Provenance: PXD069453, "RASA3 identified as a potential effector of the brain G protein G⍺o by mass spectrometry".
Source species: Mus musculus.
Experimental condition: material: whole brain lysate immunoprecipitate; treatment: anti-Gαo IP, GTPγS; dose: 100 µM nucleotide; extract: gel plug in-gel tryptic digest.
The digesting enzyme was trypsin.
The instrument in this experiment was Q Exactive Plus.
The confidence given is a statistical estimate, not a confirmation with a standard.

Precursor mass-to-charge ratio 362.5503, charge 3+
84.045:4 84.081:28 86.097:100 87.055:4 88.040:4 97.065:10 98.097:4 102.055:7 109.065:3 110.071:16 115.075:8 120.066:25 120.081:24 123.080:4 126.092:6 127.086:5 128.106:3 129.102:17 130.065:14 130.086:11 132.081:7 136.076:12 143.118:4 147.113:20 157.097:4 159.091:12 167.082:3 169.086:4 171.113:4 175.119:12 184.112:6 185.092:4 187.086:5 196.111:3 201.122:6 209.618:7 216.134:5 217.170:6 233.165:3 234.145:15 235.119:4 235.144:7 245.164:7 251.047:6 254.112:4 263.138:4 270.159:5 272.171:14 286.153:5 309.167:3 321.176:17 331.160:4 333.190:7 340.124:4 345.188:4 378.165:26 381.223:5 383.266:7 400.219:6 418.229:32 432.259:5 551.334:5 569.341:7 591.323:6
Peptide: (+42.01)-KLVWVPSSK, moderate, 80% or K(+42.01)LVWVPSSK, very weak, 10%
Same sequence; the site is what is uncertain.
Species: Mus musculus
Observed mass: 1084.629 Da
Fragment assignments, taking the likeliest candidate: 84.081 Imm-K-NH3; 86.097 Imm-L/I; 109.065 y2-NH3²⁺; 129.102 y1-H2O; 130.086 y1-NH3; 143.118 a1; 147.113 y1; 157.097 int PS-CO; 159.091 Imm-W; 167.082 int PS-H2O; 171.113 b1; 185.092 int PS; 209.618 y4²⁺; 216.134 y2-H2O; 234.145 y2; 286.153 int VW; 321.176 y3; 383.266 b3; 400.219 y4-H2O; 418.229 y4; 551.334 b4-H2O; 569.341 b4